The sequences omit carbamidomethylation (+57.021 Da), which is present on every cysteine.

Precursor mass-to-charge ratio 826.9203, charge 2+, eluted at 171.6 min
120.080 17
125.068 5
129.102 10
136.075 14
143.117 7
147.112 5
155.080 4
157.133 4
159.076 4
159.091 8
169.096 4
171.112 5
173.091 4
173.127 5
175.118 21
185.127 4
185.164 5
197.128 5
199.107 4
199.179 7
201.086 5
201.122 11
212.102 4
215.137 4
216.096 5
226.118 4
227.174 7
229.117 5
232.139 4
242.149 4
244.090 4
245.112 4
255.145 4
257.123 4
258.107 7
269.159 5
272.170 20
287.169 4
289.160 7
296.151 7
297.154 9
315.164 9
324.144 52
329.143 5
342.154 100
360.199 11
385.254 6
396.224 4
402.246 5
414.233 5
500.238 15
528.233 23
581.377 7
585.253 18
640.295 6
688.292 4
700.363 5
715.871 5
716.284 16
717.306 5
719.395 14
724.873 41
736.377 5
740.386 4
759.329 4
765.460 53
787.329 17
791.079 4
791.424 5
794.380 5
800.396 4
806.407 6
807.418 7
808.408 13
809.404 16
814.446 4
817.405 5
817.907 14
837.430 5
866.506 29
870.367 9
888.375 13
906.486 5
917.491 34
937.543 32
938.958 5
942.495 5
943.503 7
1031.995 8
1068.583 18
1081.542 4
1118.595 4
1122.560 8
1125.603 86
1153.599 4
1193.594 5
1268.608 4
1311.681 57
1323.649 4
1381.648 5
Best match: GFHWGMATPSPVLPR
Chance of being right: 0.99
Modified residues: none
Chemical formula: C77H113N21O18S
Mass error: -2.0 ppm
Observed mass: 1651.826 Da
Order not shown by the fragments: G1-F2, P9-S10, P11-V12
Peak labels: y_1 at 175.118 | y_2 at 272.170 | y_3 at 385.254 | y_5 at 581.377 | y_7 at 765.460 | y_8 at 866.506 | y_9 at 937.543 | y_10 at 1068.583 | y_11 at 1125.603 | y_12 at 1311.681 | y_13 2+ at 724.873 | b_3 at 342.154 | b_4 at 528.233 | b_5 at 585.253 | b_7 at 787.329 | b_8 at 888.375 | y_2-NH3 at 255.145 | y_13-H2O 2+ at 715.871 | b_3-H2O at 324.144 | b_8-H2O at 870.367 | a_4 at 500.238 | prec-H2O 2+ at 817.907 | internal AT-H2O at 155.080 | internal TP-CO at 171.112 | internal AT at 173.091 | internal PV at 197.128 | internal TP at 199.107 | Imm-F at 120.080 | Imm-W at 159.091

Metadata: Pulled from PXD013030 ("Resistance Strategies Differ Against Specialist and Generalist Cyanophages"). The protease here was trypsin. Instrument used: Q Exactive. Fragmentation used: HCD.